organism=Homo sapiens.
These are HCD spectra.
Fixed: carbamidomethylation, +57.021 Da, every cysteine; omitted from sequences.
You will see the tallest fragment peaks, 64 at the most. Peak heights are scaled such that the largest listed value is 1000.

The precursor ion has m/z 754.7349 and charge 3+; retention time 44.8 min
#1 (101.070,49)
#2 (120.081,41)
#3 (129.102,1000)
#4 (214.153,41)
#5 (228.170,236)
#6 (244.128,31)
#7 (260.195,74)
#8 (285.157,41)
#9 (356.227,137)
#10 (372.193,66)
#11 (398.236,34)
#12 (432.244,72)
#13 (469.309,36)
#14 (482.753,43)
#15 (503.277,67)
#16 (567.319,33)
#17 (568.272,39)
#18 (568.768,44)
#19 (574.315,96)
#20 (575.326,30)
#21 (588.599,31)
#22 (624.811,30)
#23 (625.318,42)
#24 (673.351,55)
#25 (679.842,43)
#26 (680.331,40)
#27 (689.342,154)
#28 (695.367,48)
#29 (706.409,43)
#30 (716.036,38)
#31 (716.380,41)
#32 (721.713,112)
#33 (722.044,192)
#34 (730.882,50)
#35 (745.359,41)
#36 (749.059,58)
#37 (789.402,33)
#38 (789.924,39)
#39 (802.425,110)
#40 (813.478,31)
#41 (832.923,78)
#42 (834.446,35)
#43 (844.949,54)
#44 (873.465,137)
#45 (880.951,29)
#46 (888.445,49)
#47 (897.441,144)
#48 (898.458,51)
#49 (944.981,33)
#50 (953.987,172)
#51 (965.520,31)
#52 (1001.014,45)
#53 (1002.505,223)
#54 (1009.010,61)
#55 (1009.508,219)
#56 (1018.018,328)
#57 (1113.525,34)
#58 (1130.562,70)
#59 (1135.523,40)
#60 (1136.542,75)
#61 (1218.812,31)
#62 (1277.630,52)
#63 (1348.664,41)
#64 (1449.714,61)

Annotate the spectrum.
| m/z | ion |
|---|---|
| 101.070 | imm Q |
| 120.081 | imm F |
| 228.170 | b2 |
| 244.128 | internal DK |
| 260.195 | y2 |
| 356.227 | b3 |
| 398.236 | b7-H2O++ |
| 432.244 | y4 |
| 469.309 | b4 |
| 503.277 | y5 |
| 574.315 | y6 |
| 689.342 | y7 |
| 695.367 | b12++ |
| 721.713 | y20+++ |
| 722.044 | y20+++ iso1 |
| 730.882 | b13++ |
| 749.059 | prec-NH3+++ |
| 789.402 | y15++ |
| 802.425 | y8 |
| 813.478 | b7 |
| 832.923 | y16++ |
| 844.949 | b15++ |
| 873.465 | y9 |
| 888.445 | y17-H2O++ |
| 897.441 | y17++ |
| 944.981 | y18-H2O++ |
| 953.987 | y18++ |
| 1002.505 | y10 |
| 1009.010 | y19-H2O++ |
| 1009.508 | y19-NH3++ |
| 1018.018 | y19++ |
| 1113.525 | y11-NH3 |
| 1130.562 | y11 |
| 1277.630 | y12 |
| 1348.664 | y13 |
| 1449.714 | y14 |

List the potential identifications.
VKQIESKTAFQEALDAAGDKL (0.99)